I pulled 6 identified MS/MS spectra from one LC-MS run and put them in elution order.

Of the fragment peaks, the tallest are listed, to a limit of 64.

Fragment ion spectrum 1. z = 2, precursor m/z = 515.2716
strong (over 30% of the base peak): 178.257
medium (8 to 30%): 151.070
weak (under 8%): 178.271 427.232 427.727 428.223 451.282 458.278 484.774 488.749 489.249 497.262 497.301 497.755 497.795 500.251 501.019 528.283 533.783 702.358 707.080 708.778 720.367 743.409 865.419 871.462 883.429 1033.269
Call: GTQSKAFYK
Estimated confidence: 90%
Monoisotopic mass: 1028.5291 Da
Precursor mass error: -0.4 ppm
Share of listed intensity explained: 13%
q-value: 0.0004
Interpreted peaks: {"y6+": 743.409, "b8+": 883.429, "y7-NH3++": 427.727, "y4+": 528.283, "b8-H2O+": 865.419, "y7-H2O++": 427.232, "b7-H2O+": 702.358, "b7+": 720.367, "y7+": 871.462}

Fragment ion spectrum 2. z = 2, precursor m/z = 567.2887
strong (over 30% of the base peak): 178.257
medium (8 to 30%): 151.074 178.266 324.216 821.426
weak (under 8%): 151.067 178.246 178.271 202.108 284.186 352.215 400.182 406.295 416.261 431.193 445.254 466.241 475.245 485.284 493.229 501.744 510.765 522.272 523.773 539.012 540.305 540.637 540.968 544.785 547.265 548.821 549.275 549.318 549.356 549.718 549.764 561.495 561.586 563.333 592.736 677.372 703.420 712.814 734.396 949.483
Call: SPQSGNFRQL
Estimated confidence: 99%
Monoisotopic mass: 1132.5625 Da
Precursor mass error: +0.3 ppm
Share of listed intensity explained: 17%
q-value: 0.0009
Interpreted peaks: {"y7+": 821.426, "y6+": 734.396, "y8-H2O++": 466.241, "b9++": 501.744, "y9++": 523.773, "y8+": 949.483, "y8++": 475.245, "y3+": 416.261, "y5+": 677.372, "b9-NH3++": 493.229, "b4+": 400.182, "y4+": 563.333}

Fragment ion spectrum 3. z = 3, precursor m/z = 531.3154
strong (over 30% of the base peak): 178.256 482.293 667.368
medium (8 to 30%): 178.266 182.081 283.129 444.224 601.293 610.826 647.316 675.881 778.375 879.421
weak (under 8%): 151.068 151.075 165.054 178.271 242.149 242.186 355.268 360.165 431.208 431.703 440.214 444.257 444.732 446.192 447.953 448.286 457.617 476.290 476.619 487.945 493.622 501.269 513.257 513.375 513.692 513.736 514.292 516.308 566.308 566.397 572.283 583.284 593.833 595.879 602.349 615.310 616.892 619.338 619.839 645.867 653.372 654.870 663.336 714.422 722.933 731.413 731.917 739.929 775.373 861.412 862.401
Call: LKIVYRRFRHGF
Estimated confidence: 90%
Monoisotopic mass: 1590.9259 Da
Precursor mass error: -1.0 ppm
Share of listed intensity explained: 24%
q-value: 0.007
Interpreted peaks: {"y10-NH3++": 667.368, "y10++": 675.881, "y9-NH3++": 610.826, "y11-NH3++ isotope": 731.917, "y11-NH3++": 731.413, "y9++ isotope": 619.839, "y9++": 619.338, "y11++": 739.929, "y11+++": 493.622, "y5+": 663.336, "y3+": 360.165, "b9++": 616.892, "b3+": 355.268, "b2+": 242.186}

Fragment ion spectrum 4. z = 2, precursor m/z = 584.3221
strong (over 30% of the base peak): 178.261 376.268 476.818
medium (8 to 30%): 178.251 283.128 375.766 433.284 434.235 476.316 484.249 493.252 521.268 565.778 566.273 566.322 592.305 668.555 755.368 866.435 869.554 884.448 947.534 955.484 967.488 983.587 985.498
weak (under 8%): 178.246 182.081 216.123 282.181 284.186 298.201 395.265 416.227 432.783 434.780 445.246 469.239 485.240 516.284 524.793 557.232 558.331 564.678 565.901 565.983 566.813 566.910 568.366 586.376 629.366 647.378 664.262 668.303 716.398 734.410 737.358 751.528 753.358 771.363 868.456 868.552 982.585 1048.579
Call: VLSLYASGRTT
Estimated confidence: 99%
Monoisotopic mass: 1166.6295 Da
Precursor mass error: +0.1 ppm
Share of listed intensity explained: 20%
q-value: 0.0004
Interpreted peaks: {"y7+": 755.368, "y6+": 592.305, "b9+": 947.534, "y9+": 955.484, "y5+": 521.268, "y4+": 434.235, "b10++": 524.793, "b7+": 734.410, "b6+": 647.378, "b4-H2O+": 395.265, "y9-H2O++": 469.239, "b5-H2O+": 558.331, "b7-H2O+": 716.398, "y8+": 868.456, "y7-H2O+": 737.358, "b10-NH3++": 516.284, "y4-H2O+": 416.227, "b6-H2O+": 629.366, "b10+": 1048.579, "b3-H2O+": 282.181}

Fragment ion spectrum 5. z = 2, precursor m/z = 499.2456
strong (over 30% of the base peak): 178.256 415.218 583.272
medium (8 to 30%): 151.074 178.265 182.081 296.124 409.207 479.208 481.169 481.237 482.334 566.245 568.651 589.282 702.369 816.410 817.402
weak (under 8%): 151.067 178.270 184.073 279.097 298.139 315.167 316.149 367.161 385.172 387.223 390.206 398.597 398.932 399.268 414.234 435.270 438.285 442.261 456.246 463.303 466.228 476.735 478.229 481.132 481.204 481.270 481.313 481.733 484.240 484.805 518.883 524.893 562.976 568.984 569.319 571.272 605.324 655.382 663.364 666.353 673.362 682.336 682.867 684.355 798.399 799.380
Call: VSEVSSLNY
Estimated confidence: 99%
Monoisotopic mass: 996.4764 Da
Precursor mass error: +0.3 ppm
Share of listed intensity explained: 47%
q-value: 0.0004
Interpreted peaks: {"y5+": 583.272, "b4+": 415.218, "y2+": 296.124, "b8+": 816.410, "y3+": 409.207, "b7+": 702.369, "b6+": 589.282, "y1+": 182.081, "y5-NH3+": 566.245, "b3+": 316.149, "y6+": 682.336, "b8-NH3+": 799.380, "b7-H2O+": 684.355, "b8-H2O+": 798.399, "a4+": 387.223, "b3-H2O+": 298.139, "b5-H2O+": 484.240, "int. SLN": 315.167, "y2-NH3+": 279.097, "y4-H2O+": 478.229, "b6-H2O+": 571.272}

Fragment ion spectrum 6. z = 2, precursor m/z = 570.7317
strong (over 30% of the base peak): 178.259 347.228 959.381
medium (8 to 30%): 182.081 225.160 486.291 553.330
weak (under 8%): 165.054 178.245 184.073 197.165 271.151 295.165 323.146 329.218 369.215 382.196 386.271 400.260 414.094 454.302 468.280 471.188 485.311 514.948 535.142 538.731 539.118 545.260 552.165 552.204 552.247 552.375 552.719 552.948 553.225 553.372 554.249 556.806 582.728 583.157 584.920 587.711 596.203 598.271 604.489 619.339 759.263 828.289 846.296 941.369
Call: FADDM[Oxidation]YSLY
Estimated confidence: 99%
Monoisotopic mass: 1139.4481 Da
Precursor mass error: +0.6 ppm
Share of listed intensity explained: 35%
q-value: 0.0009
Interpreted peaks: {"b8+": 959.381, "y1+": 182.081, "b7+": 846.296, "y4+": 545.260, "b8-H2O+": 941.369, "b6+": 759.263, "b5+": 596.203, "y3+": 382.196, "y2+": 295.165, "precursor-CH4SO++": 538.731, "b7-H2O+": 828.289}

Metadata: Sample organism: Homo sapiens. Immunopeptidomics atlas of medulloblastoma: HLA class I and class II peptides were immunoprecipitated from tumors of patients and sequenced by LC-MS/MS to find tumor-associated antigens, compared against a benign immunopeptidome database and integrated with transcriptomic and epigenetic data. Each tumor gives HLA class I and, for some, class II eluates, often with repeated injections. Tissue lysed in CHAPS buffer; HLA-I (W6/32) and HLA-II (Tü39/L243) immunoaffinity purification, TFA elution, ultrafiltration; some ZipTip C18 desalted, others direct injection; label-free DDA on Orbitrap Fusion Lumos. Recorded for this sample: material: brain tumor tissue; clinical group: medulloblastoma; extract: HLA class I immunoprecipitation (W6/32). Enzyme: none (no digestion step). Recorded with CID fragmentation (instrument: Orbitrap Fusion Lumos).